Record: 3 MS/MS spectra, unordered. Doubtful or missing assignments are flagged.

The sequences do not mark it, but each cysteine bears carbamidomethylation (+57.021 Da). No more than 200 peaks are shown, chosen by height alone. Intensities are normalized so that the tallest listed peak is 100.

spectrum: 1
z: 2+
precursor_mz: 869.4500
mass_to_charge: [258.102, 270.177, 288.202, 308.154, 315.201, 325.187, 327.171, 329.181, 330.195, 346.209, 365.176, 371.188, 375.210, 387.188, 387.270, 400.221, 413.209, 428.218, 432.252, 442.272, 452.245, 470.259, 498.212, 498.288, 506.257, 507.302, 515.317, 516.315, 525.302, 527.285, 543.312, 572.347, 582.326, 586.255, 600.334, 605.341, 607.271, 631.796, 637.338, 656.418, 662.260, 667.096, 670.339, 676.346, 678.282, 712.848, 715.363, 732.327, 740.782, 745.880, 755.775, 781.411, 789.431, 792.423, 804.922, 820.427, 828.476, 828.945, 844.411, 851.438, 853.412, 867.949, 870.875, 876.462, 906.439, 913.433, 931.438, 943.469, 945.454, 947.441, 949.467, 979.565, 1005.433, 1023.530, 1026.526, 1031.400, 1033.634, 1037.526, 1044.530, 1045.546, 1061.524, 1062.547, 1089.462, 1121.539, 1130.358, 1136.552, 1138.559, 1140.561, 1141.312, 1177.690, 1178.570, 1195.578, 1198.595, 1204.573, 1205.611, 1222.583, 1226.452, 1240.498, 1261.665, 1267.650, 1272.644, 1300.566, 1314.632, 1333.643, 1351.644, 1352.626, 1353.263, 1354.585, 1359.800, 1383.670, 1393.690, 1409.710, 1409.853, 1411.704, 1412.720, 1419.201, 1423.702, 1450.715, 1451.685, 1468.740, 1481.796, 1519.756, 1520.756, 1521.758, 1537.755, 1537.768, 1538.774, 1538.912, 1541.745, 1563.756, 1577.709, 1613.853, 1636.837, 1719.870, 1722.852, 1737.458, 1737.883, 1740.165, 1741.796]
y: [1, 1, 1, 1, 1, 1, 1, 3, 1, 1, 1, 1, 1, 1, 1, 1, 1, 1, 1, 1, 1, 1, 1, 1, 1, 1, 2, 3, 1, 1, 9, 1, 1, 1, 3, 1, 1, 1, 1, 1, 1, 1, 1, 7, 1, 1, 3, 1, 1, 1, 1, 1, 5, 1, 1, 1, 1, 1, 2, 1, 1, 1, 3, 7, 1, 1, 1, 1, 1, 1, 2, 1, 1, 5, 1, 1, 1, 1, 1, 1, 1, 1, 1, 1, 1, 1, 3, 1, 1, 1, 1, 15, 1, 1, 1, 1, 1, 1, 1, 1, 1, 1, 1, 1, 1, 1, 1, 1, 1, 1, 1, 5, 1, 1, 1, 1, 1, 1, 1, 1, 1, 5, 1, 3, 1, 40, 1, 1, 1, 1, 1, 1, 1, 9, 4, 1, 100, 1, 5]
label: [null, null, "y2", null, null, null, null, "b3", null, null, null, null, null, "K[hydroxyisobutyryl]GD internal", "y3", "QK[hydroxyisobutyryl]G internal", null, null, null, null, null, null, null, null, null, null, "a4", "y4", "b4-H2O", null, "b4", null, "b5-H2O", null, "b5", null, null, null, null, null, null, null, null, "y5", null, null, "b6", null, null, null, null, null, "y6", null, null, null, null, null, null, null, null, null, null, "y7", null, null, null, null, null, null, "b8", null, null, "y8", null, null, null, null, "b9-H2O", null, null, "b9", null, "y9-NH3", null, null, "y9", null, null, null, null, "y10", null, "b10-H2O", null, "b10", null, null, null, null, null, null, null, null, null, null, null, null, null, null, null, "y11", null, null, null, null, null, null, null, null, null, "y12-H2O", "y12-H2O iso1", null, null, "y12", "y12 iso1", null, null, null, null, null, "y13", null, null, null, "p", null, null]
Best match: TVQK[hydroxyisobutyryl]GDFSLCEVLR
Est. probability: 90%
Alternative assignments: -
Chemical formula: C75H124N20O25S
Monoisotopic mass: 1736.8767 Da
Mass error: +5.0 ppm
Precursor neutral mass: 1736.885 Da
Stretches of unproven order: L13-R14

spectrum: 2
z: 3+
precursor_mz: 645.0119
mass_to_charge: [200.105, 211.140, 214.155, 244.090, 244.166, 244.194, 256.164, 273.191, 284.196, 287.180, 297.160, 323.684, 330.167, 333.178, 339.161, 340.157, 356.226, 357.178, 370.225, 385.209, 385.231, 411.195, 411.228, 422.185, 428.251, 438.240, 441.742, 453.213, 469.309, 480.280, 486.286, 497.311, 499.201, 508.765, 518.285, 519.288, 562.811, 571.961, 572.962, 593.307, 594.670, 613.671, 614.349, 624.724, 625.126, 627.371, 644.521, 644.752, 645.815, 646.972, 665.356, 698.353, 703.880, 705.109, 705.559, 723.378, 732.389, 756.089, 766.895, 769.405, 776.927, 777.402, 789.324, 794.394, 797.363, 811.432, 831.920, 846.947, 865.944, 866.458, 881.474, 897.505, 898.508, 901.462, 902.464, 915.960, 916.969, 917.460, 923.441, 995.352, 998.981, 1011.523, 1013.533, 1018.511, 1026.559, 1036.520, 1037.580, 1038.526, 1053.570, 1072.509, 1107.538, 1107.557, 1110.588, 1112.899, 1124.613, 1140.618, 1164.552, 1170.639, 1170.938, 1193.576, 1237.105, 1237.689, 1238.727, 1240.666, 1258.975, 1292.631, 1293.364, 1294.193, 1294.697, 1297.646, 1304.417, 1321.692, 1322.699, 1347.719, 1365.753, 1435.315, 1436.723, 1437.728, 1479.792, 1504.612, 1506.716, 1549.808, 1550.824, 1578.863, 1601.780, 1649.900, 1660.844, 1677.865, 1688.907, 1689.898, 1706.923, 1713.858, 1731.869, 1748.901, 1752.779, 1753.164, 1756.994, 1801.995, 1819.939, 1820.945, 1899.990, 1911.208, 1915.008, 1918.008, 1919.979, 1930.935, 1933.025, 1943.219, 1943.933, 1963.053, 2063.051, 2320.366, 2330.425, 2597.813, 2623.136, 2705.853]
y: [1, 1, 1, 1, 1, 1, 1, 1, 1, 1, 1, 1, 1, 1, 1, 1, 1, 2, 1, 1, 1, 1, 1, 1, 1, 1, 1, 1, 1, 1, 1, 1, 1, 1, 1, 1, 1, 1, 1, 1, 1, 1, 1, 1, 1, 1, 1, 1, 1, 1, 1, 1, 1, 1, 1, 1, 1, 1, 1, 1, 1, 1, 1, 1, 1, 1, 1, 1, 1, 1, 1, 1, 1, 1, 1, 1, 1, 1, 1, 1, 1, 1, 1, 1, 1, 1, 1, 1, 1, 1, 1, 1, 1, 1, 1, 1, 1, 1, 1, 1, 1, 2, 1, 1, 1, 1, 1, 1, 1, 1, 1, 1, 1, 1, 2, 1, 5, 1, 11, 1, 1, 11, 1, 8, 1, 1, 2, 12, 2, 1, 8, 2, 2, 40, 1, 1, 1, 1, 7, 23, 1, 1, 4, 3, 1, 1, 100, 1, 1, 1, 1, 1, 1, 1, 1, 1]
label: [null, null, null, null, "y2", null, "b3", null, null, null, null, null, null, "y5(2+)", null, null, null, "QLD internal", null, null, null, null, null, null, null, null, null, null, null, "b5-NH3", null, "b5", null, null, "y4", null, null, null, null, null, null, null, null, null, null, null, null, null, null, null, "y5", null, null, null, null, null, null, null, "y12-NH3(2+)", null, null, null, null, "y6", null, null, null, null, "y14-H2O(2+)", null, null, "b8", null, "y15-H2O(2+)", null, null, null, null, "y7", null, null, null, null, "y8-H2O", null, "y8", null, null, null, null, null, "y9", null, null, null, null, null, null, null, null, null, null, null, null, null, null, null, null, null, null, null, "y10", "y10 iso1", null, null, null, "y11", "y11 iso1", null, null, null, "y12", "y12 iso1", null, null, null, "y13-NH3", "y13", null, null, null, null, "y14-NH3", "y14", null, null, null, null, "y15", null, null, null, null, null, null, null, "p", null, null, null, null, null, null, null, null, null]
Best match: LAAQLDK[hydroxyisobutyryl]ALEEFHHPK
Est. probability: 35%
Alternative assignments: -
Precursor neutral mass: 1932.014 Da

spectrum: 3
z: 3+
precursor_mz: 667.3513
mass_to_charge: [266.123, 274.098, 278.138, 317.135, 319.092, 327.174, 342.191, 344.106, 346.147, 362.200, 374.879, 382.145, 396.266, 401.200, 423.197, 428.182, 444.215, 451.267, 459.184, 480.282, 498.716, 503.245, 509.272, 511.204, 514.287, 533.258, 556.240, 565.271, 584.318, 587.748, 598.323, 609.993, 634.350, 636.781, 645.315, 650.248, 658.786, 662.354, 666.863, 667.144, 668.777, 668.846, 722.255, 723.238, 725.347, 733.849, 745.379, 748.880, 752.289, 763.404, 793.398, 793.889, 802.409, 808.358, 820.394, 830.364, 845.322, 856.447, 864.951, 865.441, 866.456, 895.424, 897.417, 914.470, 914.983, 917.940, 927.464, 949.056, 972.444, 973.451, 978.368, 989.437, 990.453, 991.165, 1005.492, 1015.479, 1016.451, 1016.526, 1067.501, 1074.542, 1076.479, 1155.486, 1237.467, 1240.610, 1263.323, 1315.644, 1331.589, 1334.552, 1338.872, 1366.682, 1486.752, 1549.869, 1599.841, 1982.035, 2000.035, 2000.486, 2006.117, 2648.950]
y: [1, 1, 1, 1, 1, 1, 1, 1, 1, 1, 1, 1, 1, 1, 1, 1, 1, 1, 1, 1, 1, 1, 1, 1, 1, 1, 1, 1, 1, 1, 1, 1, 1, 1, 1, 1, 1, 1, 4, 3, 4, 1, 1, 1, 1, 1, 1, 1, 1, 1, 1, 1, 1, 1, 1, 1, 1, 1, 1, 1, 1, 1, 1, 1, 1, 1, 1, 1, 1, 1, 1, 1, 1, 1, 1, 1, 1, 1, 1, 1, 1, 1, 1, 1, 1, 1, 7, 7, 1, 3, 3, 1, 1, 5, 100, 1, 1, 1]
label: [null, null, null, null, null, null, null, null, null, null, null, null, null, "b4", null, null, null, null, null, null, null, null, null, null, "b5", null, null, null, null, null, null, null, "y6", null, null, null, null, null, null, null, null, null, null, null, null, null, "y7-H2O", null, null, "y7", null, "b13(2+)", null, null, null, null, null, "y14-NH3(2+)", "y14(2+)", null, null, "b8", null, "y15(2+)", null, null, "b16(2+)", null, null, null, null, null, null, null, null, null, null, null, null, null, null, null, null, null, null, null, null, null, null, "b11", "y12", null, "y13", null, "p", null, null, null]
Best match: ATVELHEDK[hydroxyisobutyryl]KEGYPAVK
Est. probability: 20%
Alternative assignments: ATVELHEDKK[hydroxyisobutyryl]EGYPAVK (20%)
The fragments leave the site open.
Precursor neutral mass: 1999.032 Da

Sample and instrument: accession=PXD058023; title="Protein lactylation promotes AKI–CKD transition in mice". The specimen is from Mus musculus. The peptides come from proteins digested with trypsin. Which instrument? timsTOF Pro. Peaks come from MaxQuant's processed lists, in which most multiply charged fragments are given as 1+.